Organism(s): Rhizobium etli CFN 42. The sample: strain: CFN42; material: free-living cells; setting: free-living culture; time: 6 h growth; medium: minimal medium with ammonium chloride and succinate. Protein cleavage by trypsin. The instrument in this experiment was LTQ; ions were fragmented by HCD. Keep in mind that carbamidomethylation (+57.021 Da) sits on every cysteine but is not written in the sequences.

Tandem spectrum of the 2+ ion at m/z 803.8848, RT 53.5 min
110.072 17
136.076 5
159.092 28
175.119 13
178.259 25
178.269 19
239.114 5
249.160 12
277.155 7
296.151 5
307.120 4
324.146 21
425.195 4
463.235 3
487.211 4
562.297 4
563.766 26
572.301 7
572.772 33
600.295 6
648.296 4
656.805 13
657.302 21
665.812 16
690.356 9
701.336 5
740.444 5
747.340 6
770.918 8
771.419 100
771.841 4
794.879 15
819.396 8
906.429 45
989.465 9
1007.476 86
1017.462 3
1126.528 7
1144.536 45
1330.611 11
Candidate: LYWHTSEQNTTAR (99%)
Mods: none
Molecular formula: C70H103N21O23
Theoretical neutral mass: 1605.7536 Da
Mass error: +0.9 ppm
Bonds covered: 9 of 12
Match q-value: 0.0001
Residues whose order the peaks leave open: N9-A12
Assignments: 110.072: immonium H, 136.076: immonium Y, 159.092: immonium W, 175.119: y1, 239.114: int. HT, 249.160: a2, 277.155: b2, 296.151: int. WH-CO, 324.146: int. WH, 425.195: int. WHT, 463.235: b3, 487.211: int. YWH, 562.297: y5, 563.766: y10-H2O^2, 572.301: a4, 572.772: y10^2, 600.295: b4, 656.805: y11-H2O^2, 657.302: y11-NH3^2, 665.812: y11^2, 690.356: y6, 701.336: b5, 747.340: y12^2, 794.879: precursor-H2O^2, 819.396: y7, 906.429: y8, 989.465: y9-H2O, 1007.476: y9, 1126.528: y10-H2O, 1144.536: y10, 1330.611: y11